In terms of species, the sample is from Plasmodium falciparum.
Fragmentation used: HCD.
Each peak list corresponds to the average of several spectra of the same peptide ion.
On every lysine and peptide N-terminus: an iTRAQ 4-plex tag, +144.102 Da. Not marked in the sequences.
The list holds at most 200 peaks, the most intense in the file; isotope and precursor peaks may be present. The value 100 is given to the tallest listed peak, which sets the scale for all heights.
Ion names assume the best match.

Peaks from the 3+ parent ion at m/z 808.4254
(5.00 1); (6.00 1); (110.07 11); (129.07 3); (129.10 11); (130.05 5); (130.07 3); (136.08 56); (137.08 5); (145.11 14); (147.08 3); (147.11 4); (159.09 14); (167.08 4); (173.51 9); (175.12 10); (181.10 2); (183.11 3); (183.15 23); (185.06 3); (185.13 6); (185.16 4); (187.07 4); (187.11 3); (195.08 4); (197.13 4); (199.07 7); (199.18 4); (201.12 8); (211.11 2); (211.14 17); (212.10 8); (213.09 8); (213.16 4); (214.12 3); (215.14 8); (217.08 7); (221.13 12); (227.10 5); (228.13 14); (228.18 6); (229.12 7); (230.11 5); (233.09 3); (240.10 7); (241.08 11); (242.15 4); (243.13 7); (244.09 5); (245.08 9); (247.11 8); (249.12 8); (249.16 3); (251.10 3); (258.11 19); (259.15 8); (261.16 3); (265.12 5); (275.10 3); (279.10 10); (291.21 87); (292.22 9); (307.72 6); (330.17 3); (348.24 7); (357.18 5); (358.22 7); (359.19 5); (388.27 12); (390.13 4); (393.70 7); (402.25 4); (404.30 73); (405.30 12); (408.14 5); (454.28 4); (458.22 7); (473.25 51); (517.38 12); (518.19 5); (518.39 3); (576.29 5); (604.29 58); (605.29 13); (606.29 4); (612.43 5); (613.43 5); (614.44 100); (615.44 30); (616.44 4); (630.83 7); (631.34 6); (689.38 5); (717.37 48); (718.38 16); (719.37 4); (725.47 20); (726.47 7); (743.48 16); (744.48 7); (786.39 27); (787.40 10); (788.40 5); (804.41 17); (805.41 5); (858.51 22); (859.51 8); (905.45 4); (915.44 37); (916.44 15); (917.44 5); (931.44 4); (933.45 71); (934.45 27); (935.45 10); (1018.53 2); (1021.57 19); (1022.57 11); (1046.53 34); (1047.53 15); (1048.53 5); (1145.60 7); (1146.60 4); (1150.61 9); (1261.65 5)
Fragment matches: y4 at 614.44; y1 at 291.21; y2 at 404.30; b7 at 933.45; b4 at 604.29; imm. Y at 136.08; b3 at 473.25; b5 at 717.37; b7-H2O at 915.44; b8 at 1046.53; y4 M+1 at 615.44; b6-H2O at 786.39; b7 M+1 at 934.45; int PI-CO at 183.15; y6 at 858.51; y5-H2O at 725.47; y7 at 1021.57; int QE at 258.11; b6 at 804.41; int PI at 211.14; b5 M+1 at 718.38; y5 at 743.48; b8 M+1 at 1047.53; b7-H2O M+1 at 916.44; int VQ at 228.13; cleaved tag at 145.11; b4 M+1 at 605.29; y2 M+1 at 405.30; y3 at 517.38; y7 M+1 at 1022.57; int YD at 279.10; b6-H2O M+1 at 787.40; b7 M+2 at 935.45; y1 M+1 at 292.22; int DE at 245.08; y8 at 1150.61; y6 M+1 at 859.51; int LS at 201.12; int EL-CO at 215.14; b1 at 259.15; int QE-H2O at 240.10; int EL at 243.13; b2 at 358.22; y9-H2O++ at 630.83; b9 at 1145.60; int SE-H2O at 199.07; int SE at 217.08; y5 M+1 at 744.48; y5-H2O M+1 at 726.47; y9-H2O++ M+1 at 631.34; y4++ at 307.72; b6-H2O M+2 at 788.40; b7-H2O M+2 at 917.44; b6 M+1 at 805.41; int EYD at 408.14; int VQE at 357.18; b8 M+2 at 1048.53; imm. Y M+1 at 137.08; a4 at 576.29; y10++ at 689.38; y9-NH3 at 1261.65; int EP at 227.10; int QE-CO at 230.11; int LV-CO at 185.16; a7 at 905.45; y4 M+2 at 616.44; b9 M+1 at 1146.60; int LV at 213.16; b5 M+2 at 719.37; b4 M+2 at 606.29; int EYD-H2O at 390.13; int LS-H2O at 183.11; int LSE at 330.17; int YD-CO at 251.10; y3 M+1 at 518.39; a8 at 1018.53
Best candidate: NVDMLSELVQEYDEPILK [99%]
Mods: only the fixed ones; Elemental formula: C102[13C]6H175N23[15N]2O35S; Share of listed intensity explained: 82%; Backbone bonds with an ion: 17 of 17